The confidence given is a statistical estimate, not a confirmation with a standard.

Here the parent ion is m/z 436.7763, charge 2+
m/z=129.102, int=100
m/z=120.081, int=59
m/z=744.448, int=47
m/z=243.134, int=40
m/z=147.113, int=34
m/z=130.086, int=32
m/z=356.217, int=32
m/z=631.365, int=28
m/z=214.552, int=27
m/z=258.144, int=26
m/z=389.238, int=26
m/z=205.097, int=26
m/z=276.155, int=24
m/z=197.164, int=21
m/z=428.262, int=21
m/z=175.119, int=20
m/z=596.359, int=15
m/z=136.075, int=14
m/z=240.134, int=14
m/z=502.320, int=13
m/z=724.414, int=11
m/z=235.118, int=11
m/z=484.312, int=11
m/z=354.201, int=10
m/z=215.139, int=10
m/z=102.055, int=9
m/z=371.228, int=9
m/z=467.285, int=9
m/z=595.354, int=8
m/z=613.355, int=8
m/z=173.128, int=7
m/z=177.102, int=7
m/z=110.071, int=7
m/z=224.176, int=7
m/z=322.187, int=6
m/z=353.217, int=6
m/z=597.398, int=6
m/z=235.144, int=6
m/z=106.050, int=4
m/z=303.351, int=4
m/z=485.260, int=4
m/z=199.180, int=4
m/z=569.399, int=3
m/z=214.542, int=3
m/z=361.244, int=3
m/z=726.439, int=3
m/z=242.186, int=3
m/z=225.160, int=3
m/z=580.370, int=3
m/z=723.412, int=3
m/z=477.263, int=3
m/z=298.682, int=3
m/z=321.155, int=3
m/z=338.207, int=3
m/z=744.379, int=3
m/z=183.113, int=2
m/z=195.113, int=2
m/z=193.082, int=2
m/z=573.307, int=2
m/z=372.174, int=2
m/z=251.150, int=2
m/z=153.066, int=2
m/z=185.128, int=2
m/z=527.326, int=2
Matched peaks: y1-H2O at 129.102, y6 at 744.448, y1 at 147.113, y1-NH3 at 130.086, internal-LEI at 356.217, y5 at 631.365, y2-H2O at 258.144, y3 at 389.238, y2 at 276.155, precursor-NH3++ at 428.262, y4 at 502.320, b4 at 484.312, b3-NH3 at 354.201, imm(E) at 102.055, b3 at 371.228, b4-NH3 at 467.285, y5-H2O at 613.355, b2-H2O at 224.176, b3-H2O at 353.217, b5 at 597.398, internal-EIIE at 485.260, a5 at 569.399, b6 at 726.439, b2 at 242.186, b2-NH3 at 225.160, b5-NH3 at 580.370, internal-LEI-H2O at 338.207
Top hit: KLEIIEK [near certain, 99%]
Mods: none
Calculated monoisotopic mass: 871.5379 Da
Matched intensity: 57%
From protein: Small ribosomal subunit protein uS2 (rpsB, B9L8B1)
Precursor neutral mass: 871.538 Da

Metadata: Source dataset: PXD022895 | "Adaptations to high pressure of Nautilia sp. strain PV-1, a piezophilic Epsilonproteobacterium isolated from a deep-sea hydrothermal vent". Source organism: Nautilia sp. PV-1. The sample: strain: PV-1; material: cells; genome: NZ_CP026530. Digest: trypsin. MS/MS acquired on Q Exactive HF.